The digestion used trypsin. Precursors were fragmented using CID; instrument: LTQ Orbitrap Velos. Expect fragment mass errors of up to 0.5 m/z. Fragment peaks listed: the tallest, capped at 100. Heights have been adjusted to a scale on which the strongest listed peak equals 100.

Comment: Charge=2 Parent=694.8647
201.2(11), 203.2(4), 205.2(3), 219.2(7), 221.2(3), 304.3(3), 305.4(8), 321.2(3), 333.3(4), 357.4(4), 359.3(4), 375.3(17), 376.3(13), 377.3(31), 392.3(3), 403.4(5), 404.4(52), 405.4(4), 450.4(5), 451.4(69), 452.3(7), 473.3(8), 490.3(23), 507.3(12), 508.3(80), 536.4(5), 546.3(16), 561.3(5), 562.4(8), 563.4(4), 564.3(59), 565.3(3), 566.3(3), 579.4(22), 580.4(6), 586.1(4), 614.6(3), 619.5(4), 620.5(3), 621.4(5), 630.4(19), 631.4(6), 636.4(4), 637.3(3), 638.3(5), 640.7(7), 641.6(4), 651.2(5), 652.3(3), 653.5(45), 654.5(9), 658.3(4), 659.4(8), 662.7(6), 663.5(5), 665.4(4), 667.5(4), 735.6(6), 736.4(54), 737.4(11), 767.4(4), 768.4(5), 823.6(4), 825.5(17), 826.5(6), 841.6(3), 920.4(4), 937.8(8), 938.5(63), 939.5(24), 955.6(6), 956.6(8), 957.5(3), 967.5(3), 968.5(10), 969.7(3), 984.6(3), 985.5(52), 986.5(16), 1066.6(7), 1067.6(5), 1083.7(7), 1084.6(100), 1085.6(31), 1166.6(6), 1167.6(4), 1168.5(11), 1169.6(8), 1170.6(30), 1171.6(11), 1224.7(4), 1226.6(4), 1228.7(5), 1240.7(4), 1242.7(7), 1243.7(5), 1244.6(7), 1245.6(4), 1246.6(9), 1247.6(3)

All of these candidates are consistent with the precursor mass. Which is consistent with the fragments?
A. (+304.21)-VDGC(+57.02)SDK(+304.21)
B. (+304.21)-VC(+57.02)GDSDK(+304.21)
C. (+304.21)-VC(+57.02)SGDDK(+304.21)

B ((+304.21)-VC(+57.02)GDSDK(+304.21)). b and y ions matched to peaks: 8 for A, 12 for B and 9 for C.

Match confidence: 99%
Peak identities:
- 404.4: b1
- 405.4: b1 iso1
- 451.4: y1
- 452.3: y1 iso1
- 536.4: a2
- 546.3: b2-H2O
- 564.3: b2
- 565.3: b2 iso1
- 566.3: y2
- 621.4: b3
- 636.4: y3-NH3
- 653.5: y3
- 654.5: y3 iso1
- 736.4: b4
- 737.4: b4 iso1
- 768.4: y4
- 823.6: b5
- 825.5: y5
- 826.5: y5 iso1
- 920.4: b6-H2O
- 938.5: b6
- 939.5: b6 iso1
- 967.5: y6-H2O
- 968.5: y6-NH3
- 969.7: y6-NH3 iso1
- 985.5: y6
- 986.5: y6 iso1